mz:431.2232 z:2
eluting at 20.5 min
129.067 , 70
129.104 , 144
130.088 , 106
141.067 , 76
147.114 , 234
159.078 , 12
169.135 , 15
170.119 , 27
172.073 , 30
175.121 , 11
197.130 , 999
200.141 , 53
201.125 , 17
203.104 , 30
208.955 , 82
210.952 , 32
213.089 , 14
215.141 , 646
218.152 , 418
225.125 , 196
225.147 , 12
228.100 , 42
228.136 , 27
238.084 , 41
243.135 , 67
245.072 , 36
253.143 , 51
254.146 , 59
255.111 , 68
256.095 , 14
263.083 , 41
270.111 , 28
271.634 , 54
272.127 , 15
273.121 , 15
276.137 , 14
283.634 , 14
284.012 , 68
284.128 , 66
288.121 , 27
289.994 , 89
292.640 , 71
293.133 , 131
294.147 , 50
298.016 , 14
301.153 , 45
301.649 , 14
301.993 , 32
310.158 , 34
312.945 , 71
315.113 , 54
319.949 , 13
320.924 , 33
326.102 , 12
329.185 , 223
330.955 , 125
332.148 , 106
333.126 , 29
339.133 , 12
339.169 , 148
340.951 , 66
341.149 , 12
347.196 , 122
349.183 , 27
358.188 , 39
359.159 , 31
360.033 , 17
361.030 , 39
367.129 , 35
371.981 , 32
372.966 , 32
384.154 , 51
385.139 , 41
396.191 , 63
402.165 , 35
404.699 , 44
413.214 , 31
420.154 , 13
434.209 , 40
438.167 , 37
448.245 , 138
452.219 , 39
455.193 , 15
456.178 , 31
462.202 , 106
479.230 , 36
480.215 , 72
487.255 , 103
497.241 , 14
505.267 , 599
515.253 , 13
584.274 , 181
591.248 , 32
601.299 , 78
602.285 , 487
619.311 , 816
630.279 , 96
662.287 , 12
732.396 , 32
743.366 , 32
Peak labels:
- 129.10: y(1)-H2O
- 130.09: y(1)-NH3
- 141.07: int GT-H2O
- 147.11: y(1)
- 159.08: int GT
- 172.07: int NG
- 200.14: y(2)-H2O
- 201.13: y(2)-NH3
- 215.14: a(2)
- 218.15: y(2)
- 225.13: b(2)-H2O
- 228.14: int LN
- 243.14: b(2)
- 255.11: int NGT-H2O
- 270.11: int GTE-H2O
- 273.12: int NGT
- 288.12: int GTE
- 301.15: y(6)-H2O 2+
- 301.65: y(6)-NH3 2+
- 310.16: y(6) 2+
- 329.19: a(3)
- 339.17: b(3)-H2O
- 347.20: y(3)
- 358.19: y(7)-NH3 2+
- 359.16: int GTEA
- 396.19: b(4)-H2O
- 402.17: int NGTE
- 448.25: y(4)
- 487.26: y(5)-H2O
- 497.24: b(5)-H2O
- 505.27: y(5)
- 515.25: b(5)
- 601.30: y(6)-H2O
- 602.29: y(6)-NH3
- 619.31: y(6)
- 732.40: y(7)
Leading candidate: ELNGTEAK
Certainty: 0.99
Runners-up: none in contention
Modified residues: none
Elemental formula: C35H60N10O15
Intensity explained: 58%
Source protein: Complement component 1 Q subcomponent-binding protein, mitochondrial (C1QBP, Q07021)
Measured neutral mass: 860.432 Da

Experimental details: The biological source of the sample is Homo sapiens. How were the ions fragmented? By HCD.